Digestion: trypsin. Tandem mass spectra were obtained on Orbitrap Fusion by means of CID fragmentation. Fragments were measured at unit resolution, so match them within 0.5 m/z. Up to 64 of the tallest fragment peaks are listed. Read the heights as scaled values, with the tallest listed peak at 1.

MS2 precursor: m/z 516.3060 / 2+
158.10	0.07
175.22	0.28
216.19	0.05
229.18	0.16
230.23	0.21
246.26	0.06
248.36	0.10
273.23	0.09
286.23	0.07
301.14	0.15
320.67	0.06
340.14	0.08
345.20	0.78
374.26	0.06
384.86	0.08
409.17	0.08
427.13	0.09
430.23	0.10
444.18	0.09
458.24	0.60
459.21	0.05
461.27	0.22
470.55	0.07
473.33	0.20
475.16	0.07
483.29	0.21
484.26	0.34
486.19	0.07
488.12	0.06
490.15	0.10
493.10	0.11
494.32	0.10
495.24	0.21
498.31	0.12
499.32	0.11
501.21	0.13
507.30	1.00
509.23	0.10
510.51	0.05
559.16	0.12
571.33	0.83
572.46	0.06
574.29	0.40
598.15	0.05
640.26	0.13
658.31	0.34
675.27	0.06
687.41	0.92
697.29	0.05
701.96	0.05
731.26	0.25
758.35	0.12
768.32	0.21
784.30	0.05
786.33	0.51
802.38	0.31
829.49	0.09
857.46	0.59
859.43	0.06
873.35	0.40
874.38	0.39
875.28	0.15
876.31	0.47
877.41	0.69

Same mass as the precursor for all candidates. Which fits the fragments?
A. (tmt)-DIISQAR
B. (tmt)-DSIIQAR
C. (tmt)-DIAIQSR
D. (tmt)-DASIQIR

A. How many b and y ions does each candidate match? 12 for A, 9 for B, 6 for C and 4 for D.

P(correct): 99%
Marked peaks: y1 at 175.22; y2 at 246.26; y3 at 374.26; y4 at 461.27; y5 at 574.29; y6 at 687.41; b1 at 345.20; b2 at 458.24; b3 at 571.33; b4 at 658.31; b5 at 786.33; b6 at 857.46; y1-NH3 at 158.10; y2-NH3 at 229.18; y4-NH3 at 444.18; b5-H2O at 768.32; a2 at 430.23; a6 at 829.49; prec-H2O++ at 507.30; b2 iso1 at 459.21; b3 iso1 at 572.46